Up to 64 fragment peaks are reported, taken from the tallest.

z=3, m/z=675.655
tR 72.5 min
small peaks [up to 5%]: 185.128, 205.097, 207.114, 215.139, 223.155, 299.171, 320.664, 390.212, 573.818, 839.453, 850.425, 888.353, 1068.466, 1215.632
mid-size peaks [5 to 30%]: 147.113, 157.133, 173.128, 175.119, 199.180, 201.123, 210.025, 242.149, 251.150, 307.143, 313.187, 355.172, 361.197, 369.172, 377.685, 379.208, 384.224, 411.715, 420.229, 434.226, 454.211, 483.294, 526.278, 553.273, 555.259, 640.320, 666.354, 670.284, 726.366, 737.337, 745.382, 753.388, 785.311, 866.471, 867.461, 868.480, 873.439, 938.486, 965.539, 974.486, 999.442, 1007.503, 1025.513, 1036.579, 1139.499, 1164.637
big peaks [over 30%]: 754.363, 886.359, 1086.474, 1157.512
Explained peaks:
y1 147.113
y2 307.143
y3 454.211
y4 555.259
y5 670.284
y6 785.311
y7 886.359
y8 999.442
y9 1086.474
y10 1157.512
b2 251.150
b3 379.208
b4 526.278
b5 640.320
b5^2 320.664
b6 754.363
b6^2 377.685
b7^2 434.226
b8 938.486
b9 1025.513
y9-H2O 1068.466
y10-H2O 1139.499
b3-H2O 361.197
b6-NH3 737.337
b6-NH3^2 369.172
b7-NH3 850.425
b9-H2O 1007.503
a2 223.155
a6 726.366
int IA-CO 157.133
int SI-CO 173.128
int IA 185.128
int SI 201.123
int IT 215.139
int LQ 242.149
int NIA 299.171
Rank 1: HLQFNNIASITDDTFC(cam)K selected as M+1
Assignment confidence: probable
Formula: C88H134N24O29S
Monoisotopic mass: 2022.9469 Da
Share of listed intensity explained: 69%
Cleavages seen: 15 of 16
From protein: Mimecan (OGN, P20774)
Protein positions: 240-256
Taxon: Homo sapiens
Observed mass: 2023.943 Da (M+1 peak)

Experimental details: Organism: Homo sapiens. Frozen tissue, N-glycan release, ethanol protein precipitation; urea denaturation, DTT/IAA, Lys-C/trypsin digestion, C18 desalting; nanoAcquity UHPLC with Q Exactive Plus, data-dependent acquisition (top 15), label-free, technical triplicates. Experimental condition: material: lung tissue; clinical group: lung adenocarcinoma tumor; method: nanoLC-MS/MS, Q Exactive Plus, data-dependent, label-free. Fragmentation was carried out by HCD.